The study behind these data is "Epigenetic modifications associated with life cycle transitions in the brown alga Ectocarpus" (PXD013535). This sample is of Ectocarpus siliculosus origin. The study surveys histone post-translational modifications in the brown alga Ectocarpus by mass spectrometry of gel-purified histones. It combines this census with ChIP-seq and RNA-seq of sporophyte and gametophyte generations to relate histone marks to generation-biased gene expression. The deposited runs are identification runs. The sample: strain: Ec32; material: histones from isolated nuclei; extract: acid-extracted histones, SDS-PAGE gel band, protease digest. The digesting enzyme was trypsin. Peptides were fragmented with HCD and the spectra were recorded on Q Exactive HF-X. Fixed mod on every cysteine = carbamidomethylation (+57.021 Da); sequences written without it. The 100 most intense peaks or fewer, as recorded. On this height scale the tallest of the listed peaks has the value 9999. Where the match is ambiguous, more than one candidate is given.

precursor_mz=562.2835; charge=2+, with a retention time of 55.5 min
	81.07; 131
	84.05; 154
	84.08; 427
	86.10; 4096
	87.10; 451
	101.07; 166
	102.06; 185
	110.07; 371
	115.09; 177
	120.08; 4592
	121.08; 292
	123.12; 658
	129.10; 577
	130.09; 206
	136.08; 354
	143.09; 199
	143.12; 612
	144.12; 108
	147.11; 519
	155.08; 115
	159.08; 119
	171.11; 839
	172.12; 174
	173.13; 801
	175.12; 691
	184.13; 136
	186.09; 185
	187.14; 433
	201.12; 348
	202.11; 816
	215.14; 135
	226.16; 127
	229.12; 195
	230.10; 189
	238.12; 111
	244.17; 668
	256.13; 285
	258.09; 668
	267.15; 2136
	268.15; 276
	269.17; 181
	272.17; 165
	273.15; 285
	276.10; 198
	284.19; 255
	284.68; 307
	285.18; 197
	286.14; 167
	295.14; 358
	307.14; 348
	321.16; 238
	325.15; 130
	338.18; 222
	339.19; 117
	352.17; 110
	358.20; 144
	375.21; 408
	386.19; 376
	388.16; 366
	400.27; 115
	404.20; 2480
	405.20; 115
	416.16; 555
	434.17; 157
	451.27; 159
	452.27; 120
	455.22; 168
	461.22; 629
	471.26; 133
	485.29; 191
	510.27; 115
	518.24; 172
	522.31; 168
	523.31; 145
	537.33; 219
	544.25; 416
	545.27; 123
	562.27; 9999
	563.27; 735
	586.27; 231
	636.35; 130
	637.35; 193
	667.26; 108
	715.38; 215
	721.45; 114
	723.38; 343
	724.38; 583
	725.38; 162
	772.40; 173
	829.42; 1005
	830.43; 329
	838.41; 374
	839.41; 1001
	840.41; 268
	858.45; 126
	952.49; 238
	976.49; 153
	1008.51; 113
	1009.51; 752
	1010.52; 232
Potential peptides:
1. FFGGPSGVMPK, 0.90
Molecular formula: C53H78N12O13S | Cleavages seen: 7 of 10 | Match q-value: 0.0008 | Source protein: Immunophilin (Esi_0355_0021, D7FZ58) | Protein positions: 48-58 | Taxon: Ectocarpus siliculosus | Measured neutral mass: 1122.552 Da | Order taken from the database: P5-V8
Matched peaks: 84.08: K-NH3 immonium; 120.08: F immonium; 121.08: F immonium iso1; 129.10: y1-H2O; 130.09: y1-NH3; 147.11: y1; 226.16: y2-H2O; 244.17: y2; 267.15: a2; 268.15: a2 iso1; 295.14: b2; 352.17: b3; 358.20: y7++; 375.21: y3; 715.38: y7; 772.40: y8; 829.42: y9; 830.43: y9 iso1; 976.49: y10